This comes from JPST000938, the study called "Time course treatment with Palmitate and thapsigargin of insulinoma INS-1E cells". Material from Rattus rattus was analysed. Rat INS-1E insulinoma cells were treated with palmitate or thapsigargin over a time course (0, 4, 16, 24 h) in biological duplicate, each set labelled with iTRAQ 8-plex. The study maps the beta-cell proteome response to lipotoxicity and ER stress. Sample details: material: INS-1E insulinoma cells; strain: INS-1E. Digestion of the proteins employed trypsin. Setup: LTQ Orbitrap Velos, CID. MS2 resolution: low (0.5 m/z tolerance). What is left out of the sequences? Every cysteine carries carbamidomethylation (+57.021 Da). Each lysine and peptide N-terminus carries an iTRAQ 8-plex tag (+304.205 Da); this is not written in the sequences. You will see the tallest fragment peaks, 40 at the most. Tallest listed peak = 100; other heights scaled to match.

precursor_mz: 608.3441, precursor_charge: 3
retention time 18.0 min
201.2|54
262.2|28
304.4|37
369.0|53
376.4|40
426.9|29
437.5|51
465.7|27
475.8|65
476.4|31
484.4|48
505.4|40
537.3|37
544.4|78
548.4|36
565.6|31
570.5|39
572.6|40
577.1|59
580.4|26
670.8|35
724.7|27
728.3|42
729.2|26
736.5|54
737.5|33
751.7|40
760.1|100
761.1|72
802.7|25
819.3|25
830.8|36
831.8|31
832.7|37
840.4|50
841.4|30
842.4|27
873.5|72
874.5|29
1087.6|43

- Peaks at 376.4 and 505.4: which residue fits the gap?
  Gap 129.0: glutamate (E), residue mass 129.0.

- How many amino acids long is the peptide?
  It has 10 residues.

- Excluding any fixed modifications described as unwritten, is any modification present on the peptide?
  Nope.

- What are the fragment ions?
  304.4: y_2^2
736.5: y_3
369.0: y_3^2
475.8: y_5^2
724.7: y_9^2
376.4: b_1
505.4: b_2
873.5: b_5
437.5: b_5^2
1087.6: b_7
544.4: b_7^2
737.5: y_3 iso1
874.5: b_5 iso1

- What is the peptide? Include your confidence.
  {"AERPDVDEKR": "95%"}

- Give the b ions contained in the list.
  b1, b2, b5 and b7.

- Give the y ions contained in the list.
  y2, y3, y5 and y9.

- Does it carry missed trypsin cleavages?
  Yes; the enzyme missed 1, after K9.